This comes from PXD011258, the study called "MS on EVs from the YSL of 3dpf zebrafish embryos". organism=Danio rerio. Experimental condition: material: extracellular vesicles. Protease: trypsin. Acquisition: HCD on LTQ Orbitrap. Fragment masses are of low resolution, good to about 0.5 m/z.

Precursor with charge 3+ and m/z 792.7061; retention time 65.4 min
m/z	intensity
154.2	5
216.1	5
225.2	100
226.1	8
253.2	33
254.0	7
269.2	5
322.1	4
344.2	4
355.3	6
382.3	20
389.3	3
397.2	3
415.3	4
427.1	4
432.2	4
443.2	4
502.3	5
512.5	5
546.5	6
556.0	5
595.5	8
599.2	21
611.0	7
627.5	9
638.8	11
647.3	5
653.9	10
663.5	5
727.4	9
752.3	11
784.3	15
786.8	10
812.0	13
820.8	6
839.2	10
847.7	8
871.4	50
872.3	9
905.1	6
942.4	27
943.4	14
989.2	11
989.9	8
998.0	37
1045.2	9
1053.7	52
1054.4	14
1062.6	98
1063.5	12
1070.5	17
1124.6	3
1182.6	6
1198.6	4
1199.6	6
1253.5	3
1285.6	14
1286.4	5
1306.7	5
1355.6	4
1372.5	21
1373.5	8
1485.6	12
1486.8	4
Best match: (+26)-LLEGEDAHLSSQQASGQSYSSR 80%
Neutral mass: 2375.096 Da
Peak annotations: 225.2 a2 | 253.2 b2 | 382.3 b3 | 546.5 b10++ | 599.2 y5 | 653.9 b12++ | 727.4 y6 | 784.3 y7 | 786.8 prec-H2O+++ | 812.0 y15++ | 871.4 y8 | 872.3 y8 isotope | 905.1 y17++ | 942.4 y9 | 943.4 y9 isotope | 998.0 y19++ | 1053.7 y20-H2O++ | 1062.6 y20++ | 1070.5 y10 | 1198.6 y11 | 1285.6 y12 | 1306.7 b12 | 1355.6 y13-NH3 | 1372.5 y13 | 1373.5 y13 isotope | 1485.6 y14 | 1486.8 y14 isotope